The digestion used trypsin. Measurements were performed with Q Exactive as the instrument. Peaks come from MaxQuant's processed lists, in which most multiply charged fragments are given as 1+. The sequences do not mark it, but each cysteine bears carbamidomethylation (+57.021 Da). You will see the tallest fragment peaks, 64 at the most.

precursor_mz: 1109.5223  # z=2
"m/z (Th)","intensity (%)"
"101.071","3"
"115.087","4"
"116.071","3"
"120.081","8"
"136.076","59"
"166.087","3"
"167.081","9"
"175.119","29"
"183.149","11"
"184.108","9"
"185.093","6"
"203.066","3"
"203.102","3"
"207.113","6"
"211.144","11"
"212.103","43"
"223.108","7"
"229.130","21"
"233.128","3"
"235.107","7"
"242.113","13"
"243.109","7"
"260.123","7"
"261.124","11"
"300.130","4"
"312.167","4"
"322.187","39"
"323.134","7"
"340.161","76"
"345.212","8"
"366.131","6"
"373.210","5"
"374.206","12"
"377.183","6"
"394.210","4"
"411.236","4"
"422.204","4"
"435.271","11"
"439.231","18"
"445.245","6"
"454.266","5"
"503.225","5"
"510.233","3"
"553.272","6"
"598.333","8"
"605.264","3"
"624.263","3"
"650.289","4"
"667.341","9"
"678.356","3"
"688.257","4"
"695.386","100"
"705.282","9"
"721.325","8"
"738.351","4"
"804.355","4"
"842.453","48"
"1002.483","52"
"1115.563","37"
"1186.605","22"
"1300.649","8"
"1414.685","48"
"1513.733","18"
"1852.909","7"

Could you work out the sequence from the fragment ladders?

The precursor ion at m/z 1109.5223 carries charge 2+, so its neutral mass is 2217.030 Da.

From a start of water plus a proton (19.018), the y ions read from the C-terminal end:
y1 175.119: +156.101 = R
y2 322.187: +147.068 = F
y3 435.271: +113.084 = L/I
y4 598.333: +163.062 = Y
y5 695.386: +97.053 = P
y6 842.453: +147.067 = F
y7 1002.483: +160.030 = C(+57.02)
y8 1115.563: +113.080 = L/I
y9 1186.605: +71.042 = A
y10 1300.649: +114.044 = N
y11 1414.685: +114.036 = N
y 1852.909: +438.224 = an unassigned stretch
From the final y ion to the whole peptide (MH+): 365.13 = an unassigned stretch

In the b series, reading runs from the N-terminus and begins at a proton (1.007):
b2 203.066: +202.059 = maybe A + M, or D + S; order not shown
b3 366.131: +163.065 = Y
b 705.282: +339.151 = an unassigned stretch
b 804.355: +99.073 = V

Putting the steps together: [202.059 Da]Y[339.151 Da]VNNALCFPYLFR. This is not a full sequence. Mass does not tell L from I, so L stands for either.

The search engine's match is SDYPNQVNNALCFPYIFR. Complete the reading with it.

202.059 = SD (calculated 202.059)
339.151 = PNQ (calculated 339.154)
Calculated mass 2217.031 Da; observed 2217.030 Da.

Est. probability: 99%
Assigned peaks: 175.119 (y_1) | 322.187 (y_2) | 435.271 (y_3) | 598.333 (y_4) | 695.386 (y_5) | 842.453 (y_6) | 1002.483 (y_7) | 1115.563 (y_8) | 1186.605 (y_9) | 1300.649 (y_10) | 1414.685 (y_11) | 1852.909 (y_15) | 203.066 (b_2) | 366.131 (b_3) | 705.282 (b_6) | 804.355 (b_7) | 678.356 (y_5-NH3) | 688.257 (b_6-NH3) | 184.108 (PN-CO internal) | 212.103 (PN internal) | 233.128 (YP-CO internal) | 243.109 (NQ internal) | 261.124 (YP internal) | 300.130 (NNA internal) | 340.161 (PNQ internal) | 374.206 (PYI internal) | 439.231 (PNQV internal) | 503.225 (YPNQ internal) | 553.272 (PNQVN internal) | 101.071 (imm(Q)) | 120.081 (imm(F)) | 136.076 (imm(Y))